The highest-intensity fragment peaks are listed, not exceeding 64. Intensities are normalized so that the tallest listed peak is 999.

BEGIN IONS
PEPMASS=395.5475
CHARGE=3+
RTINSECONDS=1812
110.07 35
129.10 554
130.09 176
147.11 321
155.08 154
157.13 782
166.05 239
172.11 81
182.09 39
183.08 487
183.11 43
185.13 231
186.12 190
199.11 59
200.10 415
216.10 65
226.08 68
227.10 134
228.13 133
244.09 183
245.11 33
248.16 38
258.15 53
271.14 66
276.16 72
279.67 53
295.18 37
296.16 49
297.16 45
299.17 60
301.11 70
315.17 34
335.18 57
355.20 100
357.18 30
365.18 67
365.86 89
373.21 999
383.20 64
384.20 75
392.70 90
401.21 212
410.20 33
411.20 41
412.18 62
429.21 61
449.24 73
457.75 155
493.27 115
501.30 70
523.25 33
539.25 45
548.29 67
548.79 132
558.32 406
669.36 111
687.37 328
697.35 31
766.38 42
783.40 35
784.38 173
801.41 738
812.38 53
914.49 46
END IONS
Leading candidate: AQALNEGKPEK
ID confidence: 0.99
Close rivals: -
Molecular formula: C50H85N15O18 | Source protein: Elongation factor Ts (tsf, A0A857DHD2) | Position in protein: 129-139 | Organism: Dehalobacter restrictus | Precursor neutral mass: 1183.621 Da | Order not shown by the fragments: A1-Q2
Peaks accounted for: y1 (147.11); y2 (276.16); y3 (373.21); y4 (501.30); y5 (558.32); y5++ (279.67); y6 (687.37); y7 (801.41); y7++ (401.21); y8 (914.49); y8++ (457.75); y9++ (493.27); b2 (200.10); b3 (271.14); y1-H2O (129.10); y1-NH3 (130.09); y2-H2O (258.15); y3-H2O (355.20); y6-H2O (669.36); y6-H2O++ (335.18); y7-H2O (783.40); y7-NH3 (784.38); y7-NH3++ (392.70); y8-NH3++ (449.24); y10-H2O++ (548.29); y10-NH3++ (548.79); b2-H2O (182.09); b2-NH3 (183.08); a2 (172.11); internal AL-CO (157.13); internal AL (185.13); internal GK (186.12); internal PE-CO (199.11); internal NE-CO (216.10); internal NE-H2O (226.08); internal PE (227.10); internal LN (228.13); internal NE (244.09); internal EGK-H2O (297.16); internal ALN (299.17); internal NEG (301.11); internal EGK (315.17); internal LNE (357.18); internal NEGK (429.21)

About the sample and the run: Organism: Dehalobacter restrictus. The peptides result from digestion with trypsin. These are HCD spectra acquired on Orbitrap Exploris 480.